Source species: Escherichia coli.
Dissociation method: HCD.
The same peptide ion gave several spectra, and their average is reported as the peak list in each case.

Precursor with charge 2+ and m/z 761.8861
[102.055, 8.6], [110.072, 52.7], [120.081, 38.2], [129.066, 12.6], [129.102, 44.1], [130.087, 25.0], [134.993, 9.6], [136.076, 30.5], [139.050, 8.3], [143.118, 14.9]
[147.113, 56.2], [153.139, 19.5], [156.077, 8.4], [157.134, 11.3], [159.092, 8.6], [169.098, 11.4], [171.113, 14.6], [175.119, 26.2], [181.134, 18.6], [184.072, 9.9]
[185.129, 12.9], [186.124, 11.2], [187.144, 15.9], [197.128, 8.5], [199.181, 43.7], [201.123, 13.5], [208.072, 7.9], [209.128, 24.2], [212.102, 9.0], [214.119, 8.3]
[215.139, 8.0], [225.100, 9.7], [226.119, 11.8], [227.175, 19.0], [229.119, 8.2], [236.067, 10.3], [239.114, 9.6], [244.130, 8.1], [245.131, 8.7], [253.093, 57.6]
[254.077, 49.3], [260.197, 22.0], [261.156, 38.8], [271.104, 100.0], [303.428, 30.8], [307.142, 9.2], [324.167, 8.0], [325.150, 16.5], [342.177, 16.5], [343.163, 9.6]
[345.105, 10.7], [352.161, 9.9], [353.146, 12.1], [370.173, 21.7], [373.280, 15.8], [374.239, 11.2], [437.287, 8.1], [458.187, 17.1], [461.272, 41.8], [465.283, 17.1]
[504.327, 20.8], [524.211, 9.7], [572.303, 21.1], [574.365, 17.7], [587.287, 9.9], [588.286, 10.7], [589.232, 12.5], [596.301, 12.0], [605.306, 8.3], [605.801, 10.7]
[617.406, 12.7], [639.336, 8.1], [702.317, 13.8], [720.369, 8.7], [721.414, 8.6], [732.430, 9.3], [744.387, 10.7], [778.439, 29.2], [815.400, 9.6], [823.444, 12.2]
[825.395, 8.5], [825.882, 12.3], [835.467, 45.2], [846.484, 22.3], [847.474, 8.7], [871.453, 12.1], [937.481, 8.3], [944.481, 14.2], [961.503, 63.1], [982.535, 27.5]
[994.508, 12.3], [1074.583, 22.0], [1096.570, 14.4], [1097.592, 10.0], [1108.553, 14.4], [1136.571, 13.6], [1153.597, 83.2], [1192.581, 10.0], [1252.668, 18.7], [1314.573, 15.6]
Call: [+42.0106]-NNVGNFGGFLSINK (confident)
PTMs: acetylation on the N-terminus
Formula: C68H103N19O21
Theoretical neutral mass: 1521.7576 Da
Order not fixed by the main ion series: N1-N2
Annotation:
| m/z | ion |
|---|---|
| 120.081 | imm F |
| 129.066 | a(1) |
| 129.102 | y(1)-H2O |
| 130.087 | y(1)-NH3 |
| 147.113 | y(1) |
| 186.124 | internal-NV-CO |
| 201.123 | internal-LS |
| 214.119 | internal-NV |
| 244.130 | y(2)-NH3 |
| 253.093 | b(2)-H2O |
| 254.077 | b(2)-NH3 |
| 261.156 | y(2) |
| 271.104 | b(2) |
| 342.177 | a(3) |
| 352.161 | b(3)-H2O |
| 353.146 | b(3)-NH3 |
| 370.173 | b(3) |
| 374.239 | y(3) |
| 461.272 | y(4) |
| 524.211 | b(5)-NH3 |
| 574.365 | y(5) |
| 721.414 | y(6) |
| 778.439 | y(7) |
| 835.467 | y(8) |
| 982.535 | y(9) |
| 1096.570 | y(10) |
| 1097.592 | y(10) isotope |
| 1136.571 | y(11)-NH3 |
| 1153.597 | y(11) |
| 1252.668 | y(12) |